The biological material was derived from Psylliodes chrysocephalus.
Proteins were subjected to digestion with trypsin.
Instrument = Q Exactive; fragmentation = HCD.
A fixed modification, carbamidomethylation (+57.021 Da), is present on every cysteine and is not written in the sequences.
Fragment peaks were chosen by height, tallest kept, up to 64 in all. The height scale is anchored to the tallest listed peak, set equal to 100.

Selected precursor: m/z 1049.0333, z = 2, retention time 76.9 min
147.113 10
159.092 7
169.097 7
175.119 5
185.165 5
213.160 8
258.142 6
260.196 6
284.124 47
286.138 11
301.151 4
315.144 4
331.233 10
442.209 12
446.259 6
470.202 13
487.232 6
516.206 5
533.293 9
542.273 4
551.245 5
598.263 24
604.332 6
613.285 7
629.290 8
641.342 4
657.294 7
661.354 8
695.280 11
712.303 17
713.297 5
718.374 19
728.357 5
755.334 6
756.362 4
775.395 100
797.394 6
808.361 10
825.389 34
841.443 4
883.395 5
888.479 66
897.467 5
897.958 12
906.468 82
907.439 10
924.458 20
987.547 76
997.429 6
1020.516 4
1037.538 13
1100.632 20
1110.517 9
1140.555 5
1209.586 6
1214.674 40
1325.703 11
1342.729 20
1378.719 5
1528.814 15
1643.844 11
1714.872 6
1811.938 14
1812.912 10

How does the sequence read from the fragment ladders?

Precursor m/z 1049.0333 at 2+ works out to 2096.052 Da neutral mass.

Starting from water plus a proton (19.018), the y series reads from the C-terminus:
y1 147.113: +128.095 = K
y2 260.196: +113.083 = L/I
y3 331.233: +71.037 = A
y4 446.259: +115.026 = D
y5 533.293: +87.034 = S
y6 604.332: +71.039 = A
y7 661.354: +57.022 = G
y8 718.374: +57.020 = G
y9 775.395: +57.021 = G
y10 888.479: +113.084 = L/I
y11 987.547: +99.068 = V
y12 1100.632: +113.085 = L/I
y13 1214.674: +114.042 = N
y14 1342.729: +128.055 = Q
y15 1528.814: +186.085 = W
y16 1643.844: +115.030 = D
y17 1714.872: +71.028 = A
y18 1811.938: +97.066 = P
From the last y ion up to MH+: 285.12 = a stretch of undetermined residues

b series | from N-terminus | start H+ (1.007):
b? 286.138: +285.131 = maybe E + R, or V + W; order not shown
b? 755.334: +469.196 = a stretch of undetermined residues
b? 883.395: +128.061 = Q
b? 997.429: +114.034 = N
b? 1110.517: +113.088 = L/I
b? 1209.586: +99.069 = V

Putting the steps together: <gap 285.131>PADWQNLVLGGGASDALK. This is not a full sequence. L is written for L/I.

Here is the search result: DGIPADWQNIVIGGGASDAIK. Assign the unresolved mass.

DGI weighs 285.132, for the gap of 285.131.
Its calculated mass is 2096.054 Da, and the precursor gives 2096.052.

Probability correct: 99%
Peak identities: y9 (775.40); y18++ (906.47); y11 (987.55); y10 (888.48); int. PAD (284.12); y13 (1214.67); int. PADWQ (598.26); y12 (1100.63); y14 (1342.73); y8 (718.37); int. PADWQN (712.30); y15 (1528.81); y18 (1811.94); int. PADW (470.20); y18-NH3++ (897.96); y16 (1643.84); b3 (286.14); y14-NH3 (1325.70); y1 (147.11); y3 (331.23); y5 (533.29); b10 (1110.52); y7 (661.35); int. IV (213.16); imm W (159.09); int. PA (169.10); y2 (260.20); b9 (997.43); y6 (604.33); y4 (446.26); b7 (755.33); b11 (1209.59); a3 (258.14); y17 (1714.87); b8 (883.40); y18-H2O++ (897.47); int. IV-CO (185.17); b6-H2O (551.25); int. WQNI (542.27); int. WQ (315.14)